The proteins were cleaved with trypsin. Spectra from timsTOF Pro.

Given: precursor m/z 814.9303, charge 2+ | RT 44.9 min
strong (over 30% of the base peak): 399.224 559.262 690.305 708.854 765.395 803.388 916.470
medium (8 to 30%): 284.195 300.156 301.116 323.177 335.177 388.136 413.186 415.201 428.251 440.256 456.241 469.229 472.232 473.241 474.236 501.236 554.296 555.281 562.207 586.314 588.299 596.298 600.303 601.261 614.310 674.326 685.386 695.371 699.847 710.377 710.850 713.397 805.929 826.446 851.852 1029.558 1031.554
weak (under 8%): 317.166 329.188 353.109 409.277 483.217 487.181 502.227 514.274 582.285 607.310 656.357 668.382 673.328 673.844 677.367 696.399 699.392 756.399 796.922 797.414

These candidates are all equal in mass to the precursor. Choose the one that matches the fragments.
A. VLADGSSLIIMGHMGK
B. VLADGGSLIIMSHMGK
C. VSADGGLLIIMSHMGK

Choice B (VLADGGSLIIMSHMGK).

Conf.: 99%
Explained peaks: 284.195 is b3; 300.156 is LAD internal; 301.116 is ADGG internal; 317.166 is y3-H2O; 335.177 is y3; 399.224 is b4; 428.251 is a5; 456.241 is b5; 472.232 is y4; 487.181 is MSHM internal; 559.262 is y5; 582.285 is b7-H2O; 600.303 is b7; 607.310 is y12-NH3++; 673.328 is y13++; 685.386 is a8; 690.305 is y6; 695.371 is b8-H2O; 699.847 is y14-H2O++; 708.854 is y14++; 713.397 is b8; 756.399 is y15-H2O++; 765.395 is y15++; 803.388 is y7; 805.929 is precursor-H2O++; 916.470 is y8; 1029.558 is y9